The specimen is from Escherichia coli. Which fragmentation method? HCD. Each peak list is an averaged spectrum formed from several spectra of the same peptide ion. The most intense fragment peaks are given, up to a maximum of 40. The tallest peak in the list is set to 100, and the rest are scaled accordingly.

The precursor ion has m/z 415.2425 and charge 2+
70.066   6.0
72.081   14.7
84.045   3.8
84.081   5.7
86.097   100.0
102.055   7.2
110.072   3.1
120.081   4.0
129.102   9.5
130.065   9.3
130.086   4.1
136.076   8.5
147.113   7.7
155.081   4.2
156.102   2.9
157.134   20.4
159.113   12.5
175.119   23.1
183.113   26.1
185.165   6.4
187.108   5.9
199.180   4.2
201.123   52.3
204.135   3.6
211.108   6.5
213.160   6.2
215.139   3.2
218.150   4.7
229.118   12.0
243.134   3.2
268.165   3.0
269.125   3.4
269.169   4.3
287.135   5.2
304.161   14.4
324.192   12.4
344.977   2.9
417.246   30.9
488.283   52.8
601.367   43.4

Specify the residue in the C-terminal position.
R, that is, arginine.

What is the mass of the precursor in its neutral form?
828.470 Da, obtained as 2 × (m/z − 1.00728).

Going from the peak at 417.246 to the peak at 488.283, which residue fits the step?
Here the gap is 71.037, a match for alanine (A) with its residue mass of 71.037.

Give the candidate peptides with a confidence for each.
EVLAIER (prob. 99%)

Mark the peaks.
m/z 72.08: imm(V)
m/z 84.05: imm(E-H2O)
m/z 86.10: imm(L/I)
m/z 102.06: a1
m/z 175.12: y1
m/z 185.17: internal VL-CO
m/z 201.12: a2
m/z 211.11: b2-H2O
m/z 213.16: internal VL
m/z 215.14: internal IE-CO
m/z 229.12: b2
m/z 243.13: internal IE
m/z 287.14: y2-NH3
m/z 304.16: y2
m/z 324.19: b3-H2O
m/z 417.25: y3
m/z 488.28: y4
m/z 601.37: y5